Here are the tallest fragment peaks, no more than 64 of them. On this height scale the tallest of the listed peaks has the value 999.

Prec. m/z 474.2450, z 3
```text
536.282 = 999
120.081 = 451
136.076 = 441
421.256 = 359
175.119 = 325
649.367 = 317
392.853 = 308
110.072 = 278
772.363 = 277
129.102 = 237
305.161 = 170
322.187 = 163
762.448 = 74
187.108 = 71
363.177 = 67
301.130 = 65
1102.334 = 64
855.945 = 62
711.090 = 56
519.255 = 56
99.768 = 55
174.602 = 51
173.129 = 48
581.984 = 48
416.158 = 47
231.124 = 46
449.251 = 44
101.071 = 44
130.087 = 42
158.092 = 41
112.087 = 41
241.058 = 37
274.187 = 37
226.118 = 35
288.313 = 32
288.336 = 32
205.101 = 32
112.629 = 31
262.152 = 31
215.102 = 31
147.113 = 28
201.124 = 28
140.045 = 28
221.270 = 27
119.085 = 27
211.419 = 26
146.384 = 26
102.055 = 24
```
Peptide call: DKHYDLLDVFR (confidence 98%)
Chemical formula: C65H97N17O19
Precursor mass error: -1.0 ppm
Cleavages seen: 6 of 10
Peak identities:
```text
536.282 = 999 [y4+]
120.081 = 451 [imm(F)]
136.076 = 441 [imm(Y)]
421.256 = 359 [y3+]
175.119 = 325 [y1+]
649.367 = 317 [y5+]
392.853 = 308 [unassigned]
110.072 = 278 [imm(H)]
772.363 = 277 [b6+]
129.102 = 237 [unassigned]
305.161 = 170 [y2-NH3+]
322.187 = 163 [y2+]
762.448 = 74 [y6+]
187.108 = 71 [int. DV-CO]
363.177 = 67 [b3-H2O+]
301.130 = 65 [int. HY]
1102.334 = 64 [unassigned]
855.945 = 62 [unassigned]
711.090 = 56 [unassigned]
519.255 = 56 [y4-NH3+]
99.768 = 55 [unassigned]
174.602 = 51 [unassigned]
173.129 = 48 [unassigned]
581.984 = 48 [unassigned]
416.158 = 47 [int. HYD]
231.124 = 46 [unassigned]
449.251 = 44 [unassigned]
101.071 = 44 [unassigned]
130.087 = 42 [unassigned]
158.092 = 41 [y1-NH3+]
112.087 = 41 [imm(R-NH3)]
241.058 = 37 [unassigned]
274.187 = 37 [unassigned]
226.118 = 35 [b2-H2O+]
288.313 = 32 [unassigned]
288.336 = 32 [unassigned]
205.101 = 32 [unassigned]
112.629 = 31 [unassigned]
262.152 = 31 [unassigned]
215.102 = 31 [int. DV]
147.113 = 28 [unassigned]
201.124 = 28 [unassigned]
140.045 = 28 [unassigned]
221.270 = 27 [unassigned]
119.085 = 27 [unassigned]
211.419 = 26 [unassigned]
146.384 = 26 [unassigned]
102.055 = 24 [unassigned]
```

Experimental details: Biological source: Schistosoma mansoni. Experimental condition: material: esophageal fragment; time: adult, 45 days after mouse infection. The protease here was trypsin.